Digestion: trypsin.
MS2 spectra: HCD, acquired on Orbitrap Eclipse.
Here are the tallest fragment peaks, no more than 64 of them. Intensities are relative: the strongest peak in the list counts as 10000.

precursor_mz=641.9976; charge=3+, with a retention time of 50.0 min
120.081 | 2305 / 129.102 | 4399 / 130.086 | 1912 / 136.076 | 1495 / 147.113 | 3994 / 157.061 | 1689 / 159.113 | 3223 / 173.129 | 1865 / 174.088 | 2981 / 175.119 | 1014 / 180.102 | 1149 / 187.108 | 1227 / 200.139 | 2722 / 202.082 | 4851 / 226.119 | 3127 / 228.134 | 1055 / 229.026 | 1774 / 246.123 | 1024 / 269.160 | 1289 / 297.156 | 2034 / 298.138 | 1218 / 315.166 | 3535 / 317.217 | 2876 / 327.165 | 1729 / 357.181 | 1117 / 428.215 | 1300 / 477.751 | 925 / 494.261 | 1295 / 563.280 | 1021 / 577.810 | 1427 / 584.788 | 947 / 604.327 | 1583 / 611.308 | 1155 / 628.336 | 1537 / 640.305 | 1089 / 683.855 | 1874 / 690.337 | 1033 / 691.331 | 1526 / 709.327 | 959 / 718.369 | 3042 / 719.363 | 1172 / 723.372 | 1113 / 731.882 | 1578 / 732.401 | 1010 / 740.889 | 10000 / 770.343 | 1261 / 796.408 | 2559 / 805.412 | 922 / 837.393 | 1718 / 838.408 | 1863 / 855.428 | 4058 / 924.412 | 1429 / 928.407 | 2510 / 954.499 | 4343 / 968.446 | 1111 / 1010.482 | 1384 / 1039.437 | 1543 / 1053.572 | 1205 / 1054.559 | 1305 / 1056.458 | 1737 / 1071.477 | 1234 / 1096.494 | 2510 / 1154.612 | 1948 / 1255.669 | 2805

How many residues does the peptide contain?
A total of 18 residues.

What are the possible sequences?
NSLEPQTTVVHNATDGIK
Reliability: very high

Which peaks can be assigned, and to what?
| m/z | ion |
|---|---|
| 147.113 | y1 |
| 317.217 | y3 |
| 159.113 | y3++ |
| 604.327 | y6 |
| 718.369 | y7 |
| 855.428 | y8 |
| 428.215 | y8++ |
| 954.499 | y9 |
| 477.751 | y9++ |
| 1053.572 | y10 |
| 1154.612 | y11 |
| 577.810 | y11++ |
| 1255.669 | y12 |
| 628.336 | y12++ |
| 740.889 | y14++ |
| 805.412 | y15++ |
| 202.082 | b2 |
| 315.166 | b3 |
| 129.102 | y1-H2O |
| 130.086 | y1-NH3 |
| 838.408 | y8-NH3 |
| 683.855 | y13-NH3++ |
| 731.882 | y14-H2O++ |
| 796.408 | y15-H2O++ |
| 297.156 | b3-H2O |
| 298.138 | b3-NH3 |
| 174.088 | a2 |
| 226.119 | int. PQ |
| 327.165 | int. PQT |

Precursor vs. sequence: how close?
Calculated m/z 641.9972 implies an error of +0.6 ppm.

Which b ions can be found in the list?
b2 and b3.